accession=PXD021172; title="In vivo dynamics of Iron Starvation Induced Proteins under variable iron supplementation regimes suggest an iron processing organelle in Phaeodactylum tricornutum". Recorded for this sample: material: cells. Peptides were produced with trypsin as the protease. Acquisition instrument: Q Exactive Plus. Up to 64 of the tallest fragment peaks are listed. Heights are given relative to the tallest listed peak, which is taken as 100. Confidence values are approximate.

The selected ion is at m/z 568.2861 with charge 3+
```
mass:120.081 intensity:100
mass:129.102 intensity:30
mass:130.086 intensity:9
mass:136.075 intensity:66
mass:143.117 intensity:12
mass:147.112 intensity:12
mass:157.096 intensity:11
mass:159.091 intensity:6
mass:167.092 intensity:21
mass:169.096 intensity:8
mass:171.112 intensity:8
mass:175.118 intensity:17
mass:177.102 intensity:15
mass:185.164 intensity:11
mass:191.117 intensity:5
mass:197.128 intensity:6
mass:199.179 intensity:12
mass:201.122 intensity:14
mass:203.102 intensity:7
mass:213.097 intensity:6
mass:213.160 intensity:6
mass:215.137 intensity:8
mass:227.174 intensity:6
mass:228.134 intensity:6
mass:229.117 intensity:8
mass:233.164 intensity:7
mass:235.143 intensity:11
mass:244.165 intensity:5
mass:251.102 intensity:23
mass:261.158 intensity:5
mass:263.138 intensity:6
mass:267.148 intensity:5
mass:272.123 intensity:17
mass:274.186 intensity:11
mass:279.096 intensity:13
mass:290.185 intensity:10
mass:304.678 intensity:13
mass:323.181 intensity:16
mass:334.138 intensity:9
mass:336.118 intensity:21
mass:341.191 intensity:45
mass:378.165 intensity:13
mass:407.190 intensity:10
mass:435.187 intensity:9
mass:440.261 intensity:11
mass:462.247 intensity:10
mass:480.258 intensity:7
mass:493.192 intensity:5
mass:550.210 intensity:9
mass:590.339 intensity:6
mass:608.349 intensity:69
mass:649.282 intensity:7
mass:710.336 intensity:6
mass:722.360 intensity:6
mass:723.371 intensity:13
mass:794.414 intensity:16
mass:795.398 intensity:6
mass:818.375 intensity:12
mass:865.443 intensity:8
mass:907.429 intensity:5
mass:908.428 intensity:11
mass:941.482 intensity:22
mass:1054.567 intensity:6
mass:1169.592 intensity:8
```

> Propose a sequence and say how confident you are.
* VGDYVDIFADPAVH[Carbamidomethyl]K - very likely, 90%

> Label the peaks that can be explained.
Imm-F at 120.081, a2 at 129.102, y1-NH3 at 130.086, Imm-Y at 136.075, AV-CO internal at 143.117, y1 at 147.112, b2 at 157.096, PA internal at 169.096, AV internal at 171.112, DI-CO internal at 201.122, DI internal at 229.117, IF-CO internal at 233.164, YV-CO internal at 235.143, DY-CO internal at 251.102, IF internal at 261.158, YV internal at 263.138, b3 at 272.123, DY internal at 279.096, y5++ at 304.678, y2-H2O at 323.181, FAD internal at 334.138, GDY internal at 336.118, y2 at 341.191, DYV internal at 378.165, a4 at 407.190, b4 at 435.187, y3 at 440.261, PAVH[Carbamidomethyl] internal at 462.247, DYVD internal at 493.192, y5 at 608.349, b6 at 649.282, y6 at 723.371, y7 at 794.414, y8 at 941.482, y9 at 1054.567, y10 at 1169.592

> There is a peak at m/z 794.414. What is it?
At m/z 794.414: y7, corresponding to the last 7 residues (ADPAVHK), charge 1+.

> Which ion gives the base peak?
m/z: 120.081 | Ion: Imm-F | Description: the immonium ion of phenylalanine

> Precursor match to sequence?
Error in ppm: +0.1 (calculated m/z 568.2860).

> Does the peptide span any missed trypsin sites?
There are none.